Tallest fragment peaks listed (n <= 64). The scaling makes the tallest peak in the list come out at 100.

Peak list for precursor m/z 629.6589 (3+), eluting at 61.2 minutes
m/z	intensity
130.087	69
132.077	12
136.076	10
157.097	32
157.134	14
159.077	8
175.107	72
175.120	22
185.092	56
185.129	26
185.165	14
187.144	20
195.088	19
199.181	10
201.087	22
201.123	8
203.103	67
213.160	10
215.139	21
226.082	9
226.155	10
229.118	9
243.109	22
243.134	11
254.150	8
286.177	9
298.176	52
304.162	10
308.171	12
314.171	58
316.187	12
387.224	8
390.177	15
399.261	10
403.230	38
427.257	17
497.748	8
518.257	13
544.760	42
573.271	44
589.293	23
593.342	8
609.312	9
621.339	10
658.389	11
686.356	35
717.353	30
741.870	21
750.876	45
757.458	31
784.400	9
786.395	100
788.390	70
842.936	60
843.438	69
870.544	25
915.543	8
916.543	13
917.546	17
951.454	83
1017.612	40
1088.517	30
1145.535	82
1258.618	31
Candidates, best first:
* TTLAEIIGHYAQADVER, probability 99%
Mods: none
Molecular formula: C82H131N23O28
Mass error: +0.8 ppm
Share of listed intensity explained: 77%
Cleavages seen: 15 of 16
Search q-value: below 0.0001
Taxon: Photorhabdus laumondii
Fragment annotation:
175.120: y1
304.162: y2
403.230: y3
518.257: y4
589.293: y5
717.353: y6
788.390: y7
951.454: y8
1088.517: y9
544.760: y9²⁺
1145.535: y10
573.271: y10²⁺
1258.618: y11
686.356: y12²⁺
750.876: y13²⁺
786.395: y14²⁺
842.936: y15²⁺
203.103: b2
316.187: b3
387.224: b4
741.870: y13-H2O²⁺
185.092: b2-H2O
298.176: b3-H2O
175.107: a2
157.134: int. LA-CO
185.129: int. LA
187.144: int. TL-CO
195.088: int. GH
201.087: int. AE
201.123: int. VE-CO
215.139: int. TL
229.118: int. VE
243.134: int. EI
286.177: int. TLA
308.171: int. IGH
314.171: int. LAE
427.257: int. LAEI
136.076: immonium Y
843.438: y15²⁺ iso1

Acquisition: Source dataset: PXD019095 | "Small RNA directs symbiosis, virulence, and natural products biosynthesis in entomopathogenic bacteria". Source species: Photorhabdus laumondii. enzyme=trypsin. Instrument | Q Exactive.